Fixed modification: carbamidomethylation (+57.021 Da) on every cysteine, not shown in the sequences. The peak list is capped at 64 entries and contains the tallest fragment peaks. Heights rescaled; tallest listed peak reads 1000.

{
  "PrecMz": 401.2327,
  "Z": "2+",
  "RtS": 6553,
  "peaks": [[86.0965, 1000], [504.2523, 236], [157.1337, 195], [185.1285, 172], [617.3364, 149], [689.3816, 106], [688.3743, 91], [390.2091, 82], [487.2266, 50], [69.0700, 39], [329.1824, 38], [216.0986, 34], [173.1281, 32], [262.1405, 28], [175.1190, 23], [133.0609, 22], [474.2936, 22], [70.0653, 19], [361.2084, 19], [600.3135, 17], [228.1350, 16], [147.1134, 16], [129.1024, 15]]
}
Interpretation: IAINGTGR - 0.99
PTMs: none | Calculated mass: 800.4505 Da | Precursor error: +0.5 ppm | Explained intensity: 85% | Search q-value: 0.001 | Order not shown by the fragments: G5-G7
Identified fragments: 175.1190 is y1, 390.2091 is y4, 504.2523 is y5, 617.3364 is y6, 688.3743 is y7, 185.1285 is b2, 487.2266 is y5-17, 600.3135 is y6-17, 157.1337 is a2, 216.0986 is internal GTG, 228.1350 is internal IN, 86.0965 is immonium L/I
Likely also present: ISQLVDK (2+), giving 147.1134 is y1, 262.1405 is y2, 329.1824 is b3, 361.2084 is y3, 474.2936 is y4, 689.3816 is y6

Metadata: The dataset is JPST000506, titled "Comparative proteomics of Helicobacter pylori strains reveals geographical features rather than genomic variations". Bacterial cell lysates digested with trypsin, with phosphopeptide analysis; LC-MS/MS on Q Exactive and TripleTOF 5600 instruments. Recorded for this sample: organism: Helicobacter pylori. The protein sample was treated with trypsin for digestion.